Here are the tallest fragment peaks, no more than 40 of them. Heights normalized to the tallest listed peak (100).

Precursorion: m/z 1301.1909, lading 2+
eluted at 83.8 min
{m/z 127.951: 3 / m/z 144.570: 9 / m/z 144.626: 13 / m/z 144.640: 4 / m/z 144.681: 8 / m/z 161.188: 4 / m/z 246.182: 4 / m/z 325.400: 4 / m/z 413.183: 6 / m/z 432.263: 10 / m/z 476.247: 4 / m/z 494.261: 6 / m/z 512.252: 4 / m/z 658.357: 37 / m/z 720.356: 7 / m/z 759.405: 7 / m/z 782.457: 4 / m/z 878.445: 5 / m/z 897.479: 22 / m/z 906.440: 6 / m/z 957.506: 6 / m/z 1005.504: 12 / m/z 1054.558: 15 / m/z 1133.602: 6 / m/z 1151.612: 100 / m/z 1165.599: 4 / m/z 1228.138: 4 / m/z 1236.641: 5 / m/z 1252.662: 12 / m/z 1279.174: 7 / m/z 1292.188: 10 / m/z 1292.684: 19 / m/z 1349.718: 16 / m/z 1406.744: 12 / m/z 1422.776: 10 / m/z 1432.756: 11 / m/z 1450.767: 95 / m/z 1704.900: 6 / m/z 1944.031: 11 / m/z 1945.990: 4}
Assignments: y2 = 246.18; y3 = 432.26; y5 = 658.36; y6 = 759.41; y8 = 957.51; y9 = 1054.56; y10 = 1151.61; y11 = 1252.66; y16 = 1704.90; b7 = 782.46; b8 = 897.48; b11 = 1165.60; b12 = 1236.64; b13 = 1349.72; b14 = 1450.77; b19 = 1944.03; b23 2+ = 1228.14; y10-H2O = 1133.60; b14-H2O = 1432.76; a14 = 1422.78; precursor-H2O 2+ = 1292.19; precursor-NH3 2+ = 1292.68; internal PEW = 413.18; internal PPPTT = 494.26; internal PEWV = 512.25
First choice: AQEILARDGPNALTPPPTTPEWVK (firm, 99%)
Monoisotopic mass: 2600.3599 Da | Backbone bonds with an ion: 13 of 23 | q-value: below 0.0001 | Measured neutral mass: 2600.367 Da

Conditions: The sample analysed here came from Mus musculus. The sample: strain: C57BL/10J; extract: SDS lysate, MED FASP LysC and trypsin digest. The protease here was trypsin. Setup: Q Exactive HF, HCD.